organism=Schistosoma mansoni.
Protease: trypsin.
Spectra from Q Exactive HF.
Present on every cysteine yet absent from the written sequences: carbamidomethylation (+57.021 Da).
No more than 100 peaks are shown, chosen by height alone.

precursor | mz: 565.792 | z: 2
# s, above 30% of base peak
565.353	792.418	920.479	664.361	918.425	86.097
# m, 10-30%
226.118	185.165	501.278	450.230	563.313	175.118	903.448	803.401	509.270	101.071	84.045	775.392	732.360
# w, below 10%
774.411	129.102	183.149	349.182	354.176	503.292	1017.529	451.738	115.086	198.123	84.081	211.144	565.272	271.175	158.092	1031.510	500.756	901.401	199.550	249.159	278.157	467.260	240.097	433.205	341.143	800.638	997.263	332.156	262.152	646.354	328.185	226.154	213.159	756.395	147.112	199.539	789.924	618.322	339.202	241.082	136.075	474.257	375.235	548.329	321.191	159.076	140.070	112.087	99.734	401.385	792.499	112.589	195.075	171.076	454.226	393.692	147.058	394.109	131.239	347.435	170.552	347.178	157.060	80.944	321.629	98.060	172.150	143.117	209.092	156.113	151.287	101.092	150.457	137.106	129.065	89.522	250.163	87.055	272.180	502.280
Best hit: VIDANDQISR (secure, 99%)
Modified residues: none
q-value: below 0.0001
Organism: Schistosoma mansoni
Precursor neutral mass: 1129.569 Da
Stretches of unproven order: none
Fragment ions: imm. Q-NH3 84.05, imm. L/I 86.10, imm. N 87.06, imm. Q 101.07, imm. R-NH3 112.09, y1-NH3 158.09, y1 175.12, a2 185.17, b2 213.16, y2 262.15, b3 328.19, y3 375.24, y7-NH3++ 393.69, y4 503.29, y5 618.32, y6 732.36, y7 803.40, y8-NH3 901.40, y8 918.43, y9 1031.51
Apparently also in the isolation window: LPQQTLTSSR [z=2] - b2 211.14, b3 339.20, y3 349.18, y4 450.23, b4 467.26, y5 563.31, y6 664.36, y7 792.42, y8 920.48, y9 1017.53